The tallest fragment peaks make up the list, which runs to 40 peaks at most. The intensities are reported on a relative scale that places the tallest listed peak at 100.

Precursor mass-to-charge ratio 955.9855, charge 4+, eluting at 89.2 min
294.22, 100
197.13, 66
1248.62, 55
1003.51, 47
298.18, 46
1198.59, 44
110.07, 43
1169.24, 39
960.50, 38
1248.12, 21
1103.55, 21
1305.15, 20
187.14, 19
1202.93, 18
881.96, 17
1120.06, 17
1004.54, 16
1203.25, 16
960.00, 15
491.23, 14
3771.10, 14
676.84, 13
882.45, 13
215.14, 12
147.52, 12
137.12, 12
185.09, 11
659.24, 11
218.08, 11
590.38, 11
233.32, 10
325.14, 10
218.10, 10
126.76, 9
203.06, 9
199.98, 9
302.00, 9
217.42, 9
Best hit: LTTPTYGDLNHLVSATMSGVTTC(+57.02)LRFPGQLN(+0.98)ADLR
Conf.: 0.35
Alternative assignments: LTTPTYGDLNHLVSATMSGVTTC(+57.02)LRFPGQ(+0.98)LNADLR, 0.25; other, 0.40
Precursor neutral mass: 3819.913 Da
Peak identities under the best match: 110.07 -> immonium H, 187.14 -> a2, 197.13 -> b2-H2O, 215.14 -> b2, 298.18 -> b3-H2O, 881.96 -> y15^2, 960.00 -> y17^2, 1003.51 -> y18^2, 1169.24 -> y32^3, 1198.59 -> y22^2, 1202.93 -> y33^3, 1248.12 -> y23^2, 1248.62 -> y23^2 13C

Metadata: The sample was sourced from Homo sapiens. Conditions of this sample: strain: MCF-7; material: cell lysate; method: SILAC, Q Exactive; silac pair: MCF-7 vs MCF-7 control. enzyme=trypsin. Acquired with HCD fragmentation.